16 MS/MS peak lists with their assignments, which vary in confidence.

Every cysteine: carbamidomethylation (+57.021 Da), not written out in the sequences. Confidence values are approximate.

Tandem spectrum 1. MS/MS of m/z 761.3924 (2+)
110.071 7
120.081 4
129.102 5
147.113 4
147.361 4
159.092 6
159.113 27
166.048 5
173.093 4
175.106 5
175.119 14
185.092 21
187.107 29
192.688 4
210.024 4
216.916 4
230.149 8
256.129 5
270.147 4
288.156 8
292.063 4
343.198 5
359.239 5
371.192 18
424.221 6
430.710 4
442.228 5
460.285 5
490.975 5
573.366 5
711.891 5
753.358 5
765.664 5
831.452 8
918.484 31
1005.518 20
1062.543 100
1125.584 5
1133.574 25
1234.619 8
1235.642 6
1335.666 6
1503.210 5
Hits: no confident match

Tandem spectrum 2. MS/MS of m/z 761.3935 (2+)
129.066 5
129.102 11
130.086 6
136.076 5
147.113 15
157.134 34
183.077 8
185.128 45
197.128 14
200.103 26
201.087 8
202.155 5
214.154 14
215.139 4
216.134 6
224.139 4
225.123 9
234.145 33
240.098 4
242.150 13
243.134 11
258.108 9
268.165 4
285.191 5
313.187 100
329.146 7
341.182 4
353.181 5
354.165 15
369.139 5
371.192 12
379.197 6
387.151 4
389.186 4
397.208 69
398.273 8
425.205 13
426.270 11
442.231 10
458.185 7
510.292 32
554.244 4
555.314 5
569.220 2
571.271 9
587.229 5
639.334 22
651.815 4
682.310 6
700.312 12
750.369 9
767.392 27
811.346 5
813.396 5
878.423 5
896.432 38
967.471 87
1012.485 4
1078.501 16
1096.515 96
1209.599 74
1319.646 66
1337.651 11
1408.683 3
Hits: unassigned

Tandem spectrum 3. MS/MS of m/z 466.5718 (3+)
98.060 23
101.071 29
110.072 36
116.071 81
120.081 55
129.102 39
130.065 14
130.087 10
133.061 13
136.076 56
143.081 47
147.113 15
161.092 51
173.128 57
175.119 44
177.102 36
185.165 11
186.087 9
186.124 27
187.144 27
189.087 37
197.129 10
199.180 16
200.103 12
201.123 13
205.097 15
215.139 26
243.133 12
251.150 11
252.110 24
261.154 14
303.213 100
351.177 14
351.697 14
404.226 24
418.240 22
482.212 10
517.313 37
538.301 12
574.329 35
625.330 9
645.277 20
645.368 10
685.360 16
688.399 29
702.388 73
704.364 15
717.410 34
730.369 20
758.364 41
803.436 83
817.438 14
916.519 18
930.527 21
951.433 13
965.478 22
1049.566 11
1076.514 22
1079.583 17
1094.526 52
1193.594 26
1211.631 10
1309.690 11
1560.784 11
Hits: no peptide assigned

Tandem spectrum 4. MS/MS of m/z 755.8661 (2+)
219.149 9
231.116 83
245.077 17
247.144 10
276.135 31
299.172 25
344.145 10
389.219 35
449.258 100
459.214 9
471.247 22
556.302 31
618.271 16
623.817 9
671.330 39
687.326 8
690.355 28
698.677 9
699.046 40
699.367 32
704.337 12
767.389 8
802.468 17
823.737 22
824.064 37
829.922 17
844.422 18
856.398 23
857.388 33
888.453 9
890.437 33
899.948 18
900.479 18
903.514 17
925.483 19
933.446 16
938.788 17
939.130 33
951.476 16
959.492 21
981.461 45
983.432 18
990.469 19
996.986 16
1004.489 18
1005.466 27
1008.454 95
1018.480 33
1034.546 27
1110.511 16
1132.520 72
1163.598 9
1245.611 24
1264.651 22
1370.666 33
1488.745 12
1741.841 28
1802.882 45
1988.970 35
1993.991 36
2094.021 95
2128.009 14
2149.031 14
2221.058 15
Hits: no confident match

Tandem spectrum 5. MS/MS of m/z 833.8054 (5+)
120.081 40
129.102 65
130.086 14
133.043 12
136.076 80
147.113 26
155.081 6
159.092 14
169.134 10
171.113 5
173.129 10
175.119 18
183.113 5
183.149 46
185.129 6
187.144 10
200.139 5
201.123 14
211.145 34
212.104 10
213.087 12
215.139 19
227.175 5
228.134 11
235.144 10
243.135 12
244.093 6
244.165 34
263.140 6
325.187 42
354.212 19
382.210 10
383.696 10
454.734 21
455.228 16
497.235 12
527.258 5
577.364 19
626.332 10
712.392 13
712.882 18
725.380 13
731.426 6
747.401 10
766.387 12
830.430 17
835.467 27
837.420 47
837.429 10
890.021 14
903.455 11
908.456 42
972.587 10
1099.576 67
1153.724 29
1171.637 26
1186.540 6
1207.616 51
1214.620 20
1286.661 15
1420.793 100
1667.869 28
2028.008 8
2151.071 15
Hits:
1. RHETLEAAIADYAETVNELGETANGLVESNHPESEQIK: 0.60
Identified fragments:
120.081 40 ?
129.102 65 y1-H2O
130.086 14 y1-NH3
133.043 12 ?
136.076 80 Y immonium
147.113 26 y1
155.081 6 ?
159.092 14 ?
169.134 10 ?
171.113 5 ?
173.129 10 ?
175.119 18 ?
183.113 5 ?
183.149 46 ?
185.129 6 ?
187.144 10 ?
200.139 5 ?
201.123 14 ?
211.145 34 ?
212.104 10 ?
213.087 12 ?
215.139 19 ?
227.175 5 ?
228.134 11 ?
235.144 10 ?
243.135 12 ?
244.093 6 ?
244.165 34 ?
263.140 6 ?
325.187 42 ?
354.212 19 ?
382.210 10 ?
383.696 10 b6^2
454.734 21 b8^2
455.228 16 ?
497.235 12 ?
527.258 5 ?
577.364 19 ?
626.332 10 ?
712.392 13 ?
712.882 18 ?
725.380 13 ?
731.426 6 ?
747.401 10 ?
766.387 12 b6
830.430 17 y7
835.467 27 ?
837.420 47 b7
837.429 10 ?
890.021 14 ?
903.455 11 ?
908.456 42 b8
972.587 10 ?
1099.576 67 ?
1153.724 29 ?
1171.637 26 ?
1186.540 6 ?
1207.616 51 b11
1214.620 20 ?
1286.661 15 ?
1420.793 100 ?
1667.869 28 ?
2028.008 8 ?
2151.071 15 ?

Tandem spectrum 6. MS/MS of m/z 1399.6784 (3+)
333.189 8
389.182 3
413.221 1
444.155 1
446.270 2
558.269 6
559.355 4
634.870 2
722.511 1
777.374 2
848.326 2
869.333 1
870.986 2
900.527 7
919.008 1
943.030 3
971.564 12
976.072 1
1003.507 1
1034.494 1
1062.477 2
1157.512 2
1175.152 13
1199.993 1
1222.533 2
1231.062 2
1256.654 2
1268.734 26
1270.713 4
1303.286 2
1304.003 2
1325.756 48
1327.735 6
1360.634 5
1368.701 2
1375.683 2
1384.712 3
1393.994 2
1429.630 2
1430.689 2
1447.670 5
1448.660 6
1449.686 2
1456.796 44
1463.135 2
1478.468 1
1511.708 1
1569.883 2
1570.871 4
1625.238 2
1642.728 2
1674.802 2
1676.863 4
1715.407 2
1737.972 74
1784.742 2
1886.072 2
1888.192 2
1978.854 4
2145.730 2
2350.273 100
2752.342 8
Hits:
1. ATFHTPFMELGQSPEGCSSFTFPAIMGPSLANQVLLASR: 0.90
Share of listed intensity explained: 55% | Bonds covered: 15 of 38 | Protein match: Delta(3),Delta(2)-enoyl-CoA isomerase (NEMVEDRAFT_v1g194333, A7SWU2)
Identified fragments:
333.189 8 y3
389.182 3 ?
413.221 1 internal-PAIM
444.155 1 internal-PEGC
446.270 2 y4
558.269 6 b5
559.355 4 y5
634.870 2 y12^2
722.511 1 ?
777.374 2 ?
848.326 2 ?
869.333 1 ?
870.986 2 ?
900.527 7 y8
919.008 1 ?
943.030 3 y18^2
971.564 12 y9
976.072 1 ?
1003.507 1 ?
1034.494 1 ?
1062.477 2 b9
1157.512 2 ?
1175.152 13 ?
1199.993 1 ?
1222.533 2 ?
1231.062 2 ?
1256.654 2 ?
1268.734 26 y12
1270.713 4 ?
1303.286 2 ?
1304.003 2 ?
1325.756 48 y13
1327.735 6 ?
1360.634 5 b12
1368.701 2 ?
1375.683 2 y26^2
1384.712 3 ?
1393.994 2 p-NH3^3
1429.630 2 ?
1430.689 2 ?
1447.670 5 b13
1448.660 6 ?
1449.686 2 ?
1456.796 44 y14
1463.135 2 ?
1478.468 1 ?
1511.708 1 ?
1569.883 2 y15
1570.871 4 ?
1625.238 2 ?
1642.728 2 ?
1674.802 2 ?
1676.863 4 ?
1715.407 2 ?
1737.972 74 y17
1784.742 2 ?
1886.072 2 ?
1888.192 2 ?
1978.854 4 ?
2145.730 2 ?
2350.273 100 ?
2752.342 8 ?

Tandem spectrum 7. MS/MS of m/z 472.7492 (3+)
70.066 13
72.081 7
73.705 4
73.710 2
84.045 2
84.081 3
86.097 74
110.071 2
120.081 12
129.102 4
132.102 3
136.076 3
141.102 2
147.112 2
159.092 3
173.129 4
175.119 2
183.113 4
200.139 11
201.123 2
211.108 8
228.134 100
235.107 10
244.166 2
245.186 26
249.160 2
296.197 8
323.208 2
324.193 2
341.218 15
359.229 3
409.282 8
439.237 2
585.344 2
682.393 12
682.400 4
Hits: no peptide assigned

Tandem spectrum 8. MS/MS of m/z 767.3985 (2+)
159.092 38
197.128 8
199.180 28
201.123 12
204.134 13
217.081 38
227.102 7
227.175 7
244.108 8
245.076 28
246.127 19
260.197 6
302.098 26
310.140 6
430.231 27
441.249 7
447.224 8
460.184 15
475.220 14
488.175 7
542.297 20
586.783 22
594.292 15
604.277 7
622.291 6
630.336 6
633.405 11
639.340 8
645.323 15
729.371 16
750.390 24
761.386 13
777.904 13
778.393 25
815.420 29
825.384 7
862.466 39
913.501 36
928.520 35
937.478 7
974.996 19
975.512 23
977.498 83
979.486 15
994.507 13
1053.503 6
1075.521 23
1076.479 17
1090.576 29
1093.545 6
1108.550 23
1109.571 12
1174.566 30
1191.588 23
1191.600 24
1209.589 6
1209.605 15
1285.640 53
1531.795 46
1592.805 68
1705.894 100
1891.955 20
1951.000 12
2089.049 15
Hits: none found

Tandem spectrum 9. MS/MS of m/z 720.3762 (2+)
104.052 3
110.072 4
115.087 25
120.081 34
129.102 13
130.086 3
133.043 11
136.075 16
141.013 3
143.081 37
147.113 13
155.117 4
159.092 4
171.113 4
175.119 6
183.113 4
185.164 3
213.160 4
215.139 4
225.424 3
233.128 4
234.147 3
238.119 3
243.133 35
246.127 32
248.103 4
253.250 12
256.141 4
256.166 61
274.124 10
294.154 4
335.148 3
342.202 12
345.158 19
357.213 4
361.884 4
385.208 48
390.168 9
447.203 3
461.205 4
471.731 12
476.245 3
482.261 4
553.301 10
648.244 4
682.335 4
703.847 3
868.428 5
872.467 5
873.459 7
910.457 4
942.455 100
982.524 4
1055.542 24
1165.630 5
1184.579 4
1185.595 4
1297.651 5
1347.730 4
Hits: unidentified

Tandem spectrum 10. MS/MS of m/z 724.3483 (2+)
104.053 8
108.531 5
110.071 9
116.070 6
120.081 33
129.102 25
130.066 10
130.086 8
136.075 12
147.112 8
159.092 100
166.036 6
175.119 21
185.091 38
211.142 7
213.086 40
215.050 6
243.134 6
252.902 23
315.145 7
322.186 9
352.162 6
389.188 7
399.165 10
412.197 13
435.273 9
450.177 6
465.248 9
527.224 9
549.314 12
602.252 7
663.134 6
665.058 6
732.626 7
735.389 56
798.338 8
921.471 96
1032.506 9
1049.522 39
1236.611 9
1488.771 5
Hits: no confident match

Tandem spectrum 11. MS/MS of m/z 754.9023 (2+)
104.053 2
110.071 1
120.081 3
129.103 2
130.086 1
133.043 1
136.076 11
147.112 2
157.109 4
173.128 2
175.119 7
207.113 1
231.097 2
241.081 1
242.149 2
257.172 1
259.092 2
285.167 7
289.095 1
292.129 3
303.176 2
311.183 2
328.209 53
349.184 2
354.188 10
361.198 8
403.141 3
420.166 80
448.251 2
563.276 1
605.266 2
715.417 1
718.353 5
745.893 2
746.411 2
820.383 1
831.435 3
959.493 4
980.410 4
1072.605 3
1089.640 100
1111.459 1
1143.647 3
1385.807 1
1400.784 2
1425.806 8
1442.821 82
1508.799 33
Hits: unidentified

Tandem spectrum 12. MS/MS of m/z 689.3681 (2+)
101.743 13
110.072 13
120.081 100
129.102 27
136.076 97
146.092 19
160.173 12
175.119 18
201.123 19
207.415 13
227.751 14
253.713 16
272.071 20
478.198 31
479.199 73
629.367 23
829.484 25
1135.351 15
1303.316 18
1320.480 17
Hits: unidentified

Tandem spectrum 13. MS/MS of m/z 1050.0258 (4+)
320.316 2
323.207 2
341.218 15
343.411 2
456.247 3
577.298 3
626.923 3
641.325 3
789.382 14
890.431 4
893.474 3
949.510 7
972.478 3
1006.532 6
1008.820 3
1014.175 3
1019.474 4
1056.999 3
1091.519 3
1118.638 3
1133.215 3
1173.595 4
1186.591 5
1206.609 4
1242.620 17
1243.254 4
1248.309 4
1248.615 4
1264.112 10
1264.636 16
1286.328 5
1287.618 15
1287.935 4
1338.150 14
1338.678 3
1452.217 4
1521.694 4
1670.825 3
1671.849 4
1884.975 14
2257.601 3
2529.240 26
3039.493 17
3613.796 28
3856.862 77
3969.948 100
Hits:
1. NLLDQGYGVVVHDIFPESVDDLRQLGAGVAETPDEVAMK: 0.90
Share of listed intensity explained: 62% | Bonds covered: 12 of 38 | Protein match: 3-hydroxyisobutyrate dehydrogenase (NEMVEDRAFT_v1g178116, A7RHX8)
Identified fragments:
320.316 2 ?
323.207 2 b3-H2O
341.218 15 b3
343.411 2 ?
456.247 3 b4
577.298 3 y5
626.923 3 ?
641.325 3 b6
789.382 14 y7
890.431 4 y8
893.474 3 ?
949.510 7 ?
972.478 3 ?
1006.532 6 ?
1008.820 3 ?
1014.175 3 ?
1019.474 4 y9
1056.999 3 ?
1091.519 3 ?
1118.638 3 ?
1133.215 3 ?
1173.595 4 ?
1186.591 5 ?
1206.609 4 y23-H2O^2
1242.620 17 ?
1243.254 4 ?
1248.309 4 ?
1248.615 4 ?
1264.112 10 y24^2
1264.636 16 ?
1286.328 5 ?
1287.618 15 ?
1287.935 4 ?
1338.150 14 ?
1338.678 3 ?
1452.217 4 ?
1521.694 4 ?
1670.825 3 b15
1671.849 4 ?
1884.975 14 y18
2257.601 3 ?
2529.240 26 ?
3039.493 17 y28
3613.796 28 y34
3856.862 77 y36
3969.948 100 y37

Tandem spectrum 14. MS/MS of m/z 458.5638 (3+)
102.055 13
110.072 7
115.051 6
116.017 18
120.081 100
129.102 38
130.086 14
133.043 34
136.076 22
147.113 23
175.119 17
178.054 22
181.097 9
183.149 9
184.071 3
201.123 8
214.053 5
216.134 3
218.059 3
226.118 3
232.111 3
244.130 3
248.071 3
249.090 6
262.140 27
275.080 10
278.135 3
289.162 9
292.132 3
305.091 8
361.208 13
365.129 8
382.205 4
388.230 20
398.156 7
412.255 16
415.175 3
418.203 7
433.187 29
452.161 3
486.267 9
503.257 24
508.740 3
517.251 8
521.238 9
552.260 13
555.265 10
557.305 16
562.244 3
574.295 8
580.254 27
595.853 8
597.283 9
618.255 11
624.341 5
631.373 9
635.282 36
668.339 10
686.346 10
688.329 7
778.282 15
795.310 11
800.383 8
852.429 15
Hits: unknown

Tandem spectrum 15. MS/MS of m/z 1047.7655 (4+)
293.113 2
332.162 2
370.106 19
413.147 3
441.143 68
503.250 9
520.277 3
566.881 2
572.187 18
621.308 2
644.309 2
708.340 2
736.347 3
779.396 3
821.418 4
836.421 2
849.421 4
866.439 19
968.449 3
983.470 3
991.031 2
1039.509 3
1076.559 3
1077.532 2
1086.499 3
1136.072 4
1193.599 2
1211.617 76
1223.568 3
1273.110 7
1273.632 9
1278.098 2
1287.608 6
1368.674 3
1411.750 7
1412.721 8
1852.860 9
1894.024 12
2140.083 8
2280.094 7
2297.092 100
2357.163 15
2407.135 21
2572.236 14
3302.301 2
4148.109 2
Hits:
1. YFQSINIPLYELYGMSECSGPLTISIPGHVLSGSCGIK: 0.60
Identified fragments:
293.113 2 ?
332.162 2 ?
370.106 19 ?
413.147 3 ?
441.143 68 ?
503.250 9 internal-PLYE
520.277 3 y10-H2O^2
566.881 2 ?
572.187 18 ?
621.308 2 y6
644.309 2 ?
708.340 2 y7
736.347 3 ?
779.396 3 internal-PLYELY
821.418 4 y8
836.421 2 ?
849.421 4 b7-NH3
866.439 19 b7
968.449 3 ?
983.470 3 ?
991.031 2 ?
1039.509 3 ?
1076.559 3 b9
1077.532 2 ?
1086.499 3 ?
1136.072 4 ?
1193.599 2 y12-H2O
1211.617 76 y12
1223.568 3 ?
1273.110 7 ?
1273.632 9 ?
1278.098 2 ?
1287.608 6 ?
1368.674 3 b11
1411.750 7 y14
1412.721 8 ?
1852.860 9 ?
1894.024 12 ?
2140.083 8 y21
2280.094 7 ?
2297.092 100 ?
2357.163 15 ?
2407.135 21 ?
2572.236 14 ?
3302.301 2 ?
4148.109 2 ?

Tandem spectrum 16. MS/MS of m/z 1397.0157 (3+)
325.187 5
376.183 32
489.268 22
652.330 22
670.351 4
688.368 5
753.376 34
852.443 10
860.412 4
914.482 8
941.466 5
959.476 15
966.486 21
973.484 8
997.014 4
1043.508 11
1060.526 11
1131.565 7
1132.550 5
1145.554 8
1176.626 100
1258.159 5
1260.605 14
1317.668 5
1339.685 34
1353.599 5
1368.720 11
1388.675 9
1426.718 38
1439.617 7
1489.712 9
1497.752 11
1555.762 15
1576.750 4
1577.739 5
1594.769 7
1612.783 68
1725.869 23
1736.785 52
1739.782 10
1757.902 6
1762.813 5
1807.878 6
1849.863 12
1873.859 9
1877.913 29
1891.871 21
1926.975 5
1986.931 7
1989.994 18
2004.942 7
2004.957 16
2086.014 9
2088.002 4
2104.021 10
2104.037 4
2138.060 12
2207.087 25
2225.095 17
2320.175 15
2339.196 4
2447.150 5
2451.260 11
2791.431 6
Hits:
1. NQSTSVDKVTAEQTSWELVCSLLGESYPINVTYIGDGK: 0.99
Share of listed intensity explained: 65% | Bonds covered: 24 of 37 | Protein match: Propionyl-CoA carboxylase alpha chain, mitochondrial (NEMVEDRAFT_v1g171935, A7SLP5)
Identified fragments:
325.187 5 internal-PIN
376.183 32 y4
489.268 22 y5
652.330 22 y6
670.351 4 y12^2
688.368 5 internal-PINVTY
753.376 34 y7
852.443 10 y8
860.412 4 b8
914.482 8 ?
941.466 5 b9-H2O
959.476 15 b9
966.486 21 y9
973.484 8 ?
997.014 4 ?
1043.508 11 y19^2
1060.526 11 b10
1131.565 7 b11
1132.550 5 ?
1145.554 8 ?
1176.626 100 y11
1258.159 5 ?
1260.605 14 b12
1317.668 5 ?
1339.685 34 y12
1353.599 5 ?
1368.720 11 ?
1388.675 9 b13
1426.718 38 y13
1439.617 7 ?
1489.712 9 b14
1497.752 11 ?
1555.762 15 y14
1576.750 4 b15
1577.739 5 ?
1594.769 7 y15-H2O
1612.783 68 y15
1725.869 23 y16
1736.785 52 ?
1739.782 10 ?
1757.902 6 ?
1762.813 5 b16
1807.878 6 ?
1849.863 12 ?
1873.859 9 b17-H2O
1877.913 29 ?
1891.871 21 b17
1926.975 5 ?
1986.931 7 b18-H2O
1989.994 18 ?
2004.942 7 ?
2004.957 16 b18
2086.014 9 y19
2088.002 4 ?
2104.021 10 b19
2104.037 4 ?
2138.060 12 ?
2207.087 25 ?
2225.095 17 ?
2320.175 15 ?
2339.196 4 ?
2447.150 5 b22-NH3
2451.260 11 ?
2791.431 6 ?

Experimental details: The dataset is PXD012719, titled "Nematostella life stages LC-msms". Sampled organism(s): Nematostella vectensis. Digested with trypsin. Acquisition instrument: Q Exactive. Fragments with a clear isotope pattern were recalculated as singly charged ions.